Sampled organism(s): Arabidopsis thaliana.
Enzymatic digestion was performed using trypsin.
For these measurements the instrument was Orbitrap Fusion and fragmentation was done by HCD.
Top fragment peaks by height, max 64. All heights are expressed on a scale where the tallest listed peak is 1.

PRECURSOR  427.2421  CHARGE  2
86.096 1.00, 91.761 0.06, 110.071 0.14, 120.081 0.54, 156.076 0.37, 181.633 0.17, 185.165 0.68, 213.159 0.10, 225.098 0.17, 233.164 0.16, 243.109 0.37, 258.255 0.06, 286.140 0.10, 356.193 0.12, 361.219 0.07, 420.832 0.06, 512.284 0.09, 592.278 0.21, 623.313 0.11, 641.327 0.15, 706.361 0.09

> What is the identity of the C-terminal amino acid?
Histidine (H)

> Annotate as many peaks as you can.
m/z 156.076: y1 +H
m/z 243.109: y2 +S
m/z 356.193: y3 +L
m/z 512.284: y5 +GV
m/z 641.327: y6 +E
m/z 213.159: b2 +IV
m/z 225.098: y2-H2O
m/z 623.313: y6-H2O
m/z 185.165: a2
m/z 286.140: int VEG
m/z 86.096: imm(L/I)
m/z 110.071: imm(H)

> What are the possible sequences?
IVEGVLSH (confidence 99%)

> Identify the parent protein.
ERBB-3 BINDING PROTEIN 1 (EBP1, Q96327), residues 180 to 187.

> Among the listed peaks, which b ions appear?
b2.

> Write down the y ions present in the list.
y1, y2, y3, y5 and y6.